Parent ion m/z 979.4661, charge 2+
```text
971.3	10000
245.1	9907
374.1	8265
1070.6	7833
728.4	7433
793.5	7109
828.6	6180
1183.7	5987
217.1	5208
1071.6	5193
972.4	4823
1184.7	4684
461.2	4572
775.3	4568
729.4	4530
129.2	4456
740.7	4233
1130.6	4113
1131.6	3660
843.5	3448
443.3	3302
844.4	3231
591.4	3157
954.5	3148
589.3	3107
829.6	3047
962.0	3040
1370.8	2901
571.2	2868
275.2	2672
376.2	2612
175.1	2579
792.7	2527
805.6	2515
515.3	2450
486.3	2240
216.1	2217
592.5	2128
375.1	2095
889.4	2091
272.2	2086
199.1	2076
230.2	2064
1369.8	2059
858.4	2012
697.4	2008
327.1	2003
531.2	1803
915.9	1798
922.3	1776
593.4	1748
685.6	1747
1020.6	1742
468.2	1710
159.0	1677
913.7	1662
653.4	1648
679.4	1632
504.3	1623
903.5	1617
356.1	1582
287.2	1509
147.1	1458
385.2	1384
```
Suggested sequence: DEESQWLVQDHSQTKK [0.99]
Modifications: none
Molecular formula: C83H128N24O31
Calculated monoisotopic mass: 1956.9177 Da
Precursor mass error: -0.0 ppm
Matched intensity: 52%
Bonds covered: 14 of 15
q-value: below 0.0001
Precursor neutral mass: 1956.918 Da
Ion assignments: y1 147.1; y2 275.2; y3 376.2; y4 504.3; y5 591.4; y6 728.4; y7 843.5; y9 1070.6; y10 1183.7; y11 1369.8; y11++ 685.6; y15++ 922.3; b2 245.1; b3 374.1; b4 461.2; b5 589.3; b6 775.3; y1-H2O 129.2; b3-H2O 356.1; b4-H2O 443.3; b5-H2O 571.2; a2 217.1; y4-H2O or y8++ 486.3; imm. W 159.0; b3 iso1 375.1; y6 iso1 729.4; y9 iso1 1071.6; y10 iso1 1184.7

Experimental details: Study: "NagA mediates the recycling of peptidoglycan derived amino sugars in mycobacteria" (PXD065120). Material from Mycolicibacterium smegmatis was analysed. The sample: material: whole cells; medium: Middlebrook 7H9; time: mid-exponential phase (OD600 0.8); genotype: wild type. Peptides were produced with trypsin as the protease. Instrument for these spectra: Orbitrap Fusion. Expect fragment mass errors of up to 0.5 m/z.